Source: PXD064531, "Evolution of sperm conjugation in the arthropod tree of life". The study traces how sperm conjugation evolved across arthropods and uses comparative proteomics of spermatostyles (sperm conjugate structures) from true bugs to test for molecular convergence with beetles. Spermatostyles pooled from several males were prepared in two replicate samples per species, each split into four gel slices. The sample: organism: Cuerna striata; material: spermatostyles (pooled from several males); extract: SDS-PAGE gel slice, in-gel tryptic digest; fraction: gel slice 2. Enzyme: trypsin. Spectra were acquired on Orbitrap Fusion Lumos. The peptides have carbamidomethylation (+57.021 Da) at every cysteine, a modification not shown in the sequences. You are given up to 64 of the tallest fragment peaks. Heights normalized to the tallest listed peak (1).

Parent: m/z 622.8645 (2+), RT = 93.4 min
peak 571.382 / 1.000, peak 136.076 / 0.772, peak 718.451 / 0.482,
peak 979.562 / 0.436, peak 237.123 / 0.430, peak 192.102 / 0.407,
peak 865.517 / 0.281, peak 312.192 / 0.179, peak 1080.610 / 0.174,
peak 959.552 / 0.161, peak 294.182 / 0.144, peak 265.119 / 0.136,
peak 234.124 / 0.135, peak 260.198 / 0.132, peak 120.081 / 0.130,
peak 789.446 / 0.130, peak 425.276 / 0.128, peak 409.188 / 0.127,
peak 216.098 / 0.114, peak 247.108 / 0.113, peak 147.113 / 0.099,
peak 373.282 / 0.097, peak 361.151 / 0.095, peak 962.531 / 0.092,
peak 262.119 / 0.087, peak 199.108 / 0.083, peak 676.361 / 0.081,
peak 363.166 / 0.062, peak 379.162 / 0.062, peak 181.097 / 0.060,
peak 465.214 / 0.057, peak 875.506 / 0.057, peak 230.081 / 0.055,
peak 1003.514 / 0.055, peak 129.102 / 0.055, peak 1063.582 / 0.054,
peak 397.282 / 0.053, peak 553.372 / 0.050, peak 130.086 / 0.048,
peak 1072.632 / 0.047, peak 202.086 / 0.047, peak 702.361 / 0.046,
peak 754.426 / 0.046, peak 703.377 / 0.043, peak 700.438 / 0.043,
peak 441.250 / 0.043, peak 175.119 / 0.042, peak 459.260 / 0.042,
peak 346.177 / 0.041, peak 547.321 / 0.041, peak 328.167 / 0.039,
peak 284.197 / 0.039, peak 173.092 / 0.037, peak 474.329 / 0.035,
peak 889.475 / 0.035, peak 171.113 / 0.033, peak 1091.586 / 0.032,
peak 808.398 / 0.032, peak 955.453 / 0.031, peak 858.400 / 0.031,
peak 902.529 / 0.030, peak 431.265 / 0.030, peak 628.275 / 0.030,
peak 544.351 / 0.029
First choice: TALGLLETAISR (fairly high)
Modifications: none | Chemical formula: C54H97N15O18 | Calculated mass: 1243.7136 Da | Mass error: +0.7 ppm | Explained intensity: 7% | Cleavages seen: 7 of 11 | Protein match: Uncharacterized protein (g.7156, A0A1B6FAD1)
Peak identities: y1 +R at 175.119; y5 at 547.321; y6 +E at 676.361; y7 +L at 789.446; y8 +L at 902.529; y9 +G at 959.552; y10 +L at 1072.632; b2 +TA at 173.092
Probable second peptide in the scan: YTNFFPTILK/2 at m/z 622.34, with y1 at 147.113; y2 at 260.198; b2 at 265.119; y3 at 373.282; b3 at 379.162; y4 at 474.329; y5 at 571.382; y6 at 718.451; y7 at 865.517; y8 at 979.562; y9 at 1080.610